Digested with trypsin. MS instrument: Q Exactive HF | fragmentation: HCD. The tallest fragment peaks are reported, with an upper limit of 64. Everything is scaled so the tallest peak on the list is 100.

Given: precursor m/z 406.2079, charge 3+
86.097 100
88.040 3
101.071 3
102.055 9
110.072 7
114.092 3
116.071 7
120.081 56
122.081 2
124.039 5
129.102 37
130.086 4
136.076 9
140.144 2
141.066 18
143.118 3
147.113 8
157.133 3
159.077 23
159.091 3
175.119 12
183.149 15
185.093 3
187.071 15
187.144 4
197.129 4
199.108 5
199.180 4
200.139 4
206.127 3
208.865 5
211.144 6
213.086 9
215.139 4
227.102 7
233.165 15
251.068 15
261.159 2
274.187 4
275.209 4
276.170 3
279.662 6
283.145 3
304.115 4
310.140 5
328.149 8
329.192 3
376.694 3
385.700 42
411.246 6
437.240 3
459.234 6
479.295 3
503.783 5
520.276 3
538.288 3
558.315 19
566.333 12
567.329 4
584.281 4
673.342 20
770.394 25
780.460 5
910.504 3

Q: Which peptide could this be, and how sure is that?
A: GEIFPDFHVR (99%)

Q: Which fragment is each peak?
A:
86.097 imm. L/I
120.081 imm. F
385.700 y_6++
770.394 y_6
159.077 a_2
673.342 y_5
558.315 y_4
233.165 internal IF-CO
187.071 b_2
175.119 y_1
102.055 imm. E
213.086 internal PD
110.072 imm. H
411.246 y_3
459.234 y_7++
279.662 y_4++
274.187 y_2
185.093 internal PD-CO
88.040 imm. D
206.127 y_3++
376.694 y_6-H2O++
261.159 internal IF

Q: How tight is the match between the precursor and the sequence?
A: The error is -1.5 ppm, given a calculated m/z of 406.2085.

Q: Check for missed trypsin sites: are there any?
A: Missed sites: 0.